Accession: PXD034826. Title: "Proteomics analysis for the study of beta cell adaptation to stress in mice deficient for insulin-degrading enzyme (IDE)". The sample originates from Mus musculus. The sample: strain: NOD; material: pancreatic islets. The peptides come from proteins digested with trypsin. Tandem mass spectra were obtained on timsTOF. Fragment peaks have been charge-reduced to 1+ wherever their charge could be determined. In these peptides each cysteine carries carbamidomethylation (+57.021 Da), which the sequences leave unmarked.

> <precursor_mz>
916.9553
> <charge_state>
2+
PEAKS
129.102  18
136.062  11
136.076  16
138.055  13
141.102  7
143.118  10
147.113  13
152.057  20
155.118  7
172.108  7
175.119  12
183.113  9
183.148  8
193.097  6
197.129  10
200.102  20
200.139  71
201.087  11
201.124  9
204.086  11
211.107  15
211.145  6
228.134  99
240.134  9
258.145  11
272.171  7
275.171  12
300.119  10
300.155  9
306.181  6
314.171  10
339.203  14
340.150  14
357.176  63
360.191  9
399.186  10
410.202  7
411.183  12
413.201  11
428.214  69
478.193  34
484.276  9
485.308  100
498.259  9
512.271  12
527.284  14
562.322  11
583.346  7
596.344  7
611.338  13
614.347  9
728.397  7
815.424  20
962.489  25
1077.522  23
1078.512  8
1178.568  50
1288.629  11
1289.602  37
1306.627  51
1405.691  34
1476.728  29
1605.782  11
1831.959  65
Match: NLEAVQTDFSNEPLQK
Conf.: 99%
Modified residues: none | Monoisotopic mass: 1831.8952 Da | Error: +0.5 ppm | Matched intensity: 71% | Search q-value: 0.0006 | Observed mass: 1831.896 Da
Assignments:
y1-H2O	129.102
y1	147.113
int PL-CO	183.148
a2	200.139
int EA	201.087
b2-NH3	211.107
int PL	211.145
b2	228.134
y2-NH3	258.145
y2	275.171
int EAV	300.155
int LEA	314.171
int PLQ	339.203
b3-NH3	340.150
b3	357.176
b4-H2O	410.202
b4-NH3	411.183
b4	428.214
int FSNE	478.193
y4	485.308
b5	527.284
y5-H2O	596.344
y5	614.347
y6	728.397
y7	815.424
y8	962.489
y9	1077.522
y10	1178.568
y11-NH3	1289.602
y11	1306.627
y12	1405.691
y13	1476.728
y14	1605.782